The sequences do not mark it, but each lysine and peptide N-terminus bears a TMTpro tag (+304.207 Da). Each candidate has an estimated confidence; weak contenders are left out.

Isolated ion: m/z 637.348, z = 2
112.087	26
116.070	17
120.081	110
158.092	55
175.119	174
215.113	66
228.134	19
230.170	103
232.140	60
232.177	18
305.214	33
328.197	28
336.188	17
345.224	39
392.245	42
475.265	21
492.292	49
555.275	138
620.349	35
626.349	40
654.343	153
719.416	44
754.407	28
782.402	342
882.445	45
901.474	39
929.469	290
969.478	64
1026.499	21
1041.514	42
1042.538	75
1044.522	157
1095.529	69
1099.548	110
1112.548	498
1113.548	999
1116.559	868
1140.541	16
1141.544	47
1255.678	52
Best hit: SM[Dioxidation]VQFIGR
Confidence: 0.90
Modified residues: dioxidation on M2
Elemental formula: C49[13C]7H93N13[15N]2O16S
Monoisotopic mass: 1272.6821 Da
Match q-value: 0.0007
Neutral mass: 1272.681 Da
Matched peaks:
* 782.402 = b4
* 929.469 = b5
* 175.119 = y1
* 654.343 = b3
* 555.275 = b2
* 120.081 = immonium F
* 215.113 = y2-NH3
* 232.140 = y2
* 158.092 = y1-NH3
* 492.292 = y4
* 882.445 = y7
* 719.416 = y6
* 392.245 = b1
* 626.349 = a3
* 901.474 = a5
* 345.224 = y3
* 620.349 = y5
* 305.214 = whole tag
* 754.407 = a4
* 328.197 = y3-NH3
* 112.087 = immonium R-NH3
* 475.265 = y4-NH3

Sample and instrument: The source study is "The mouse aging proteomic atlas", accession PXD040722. Sample species: Mus musculus. Sample details: strain: C57BL/6J; genotype: wild type; mixed in run: ages 6, 15, 24 and 30 months. The sample was digested using trypsin. Spectra from Orbitrap Fusion Lumos.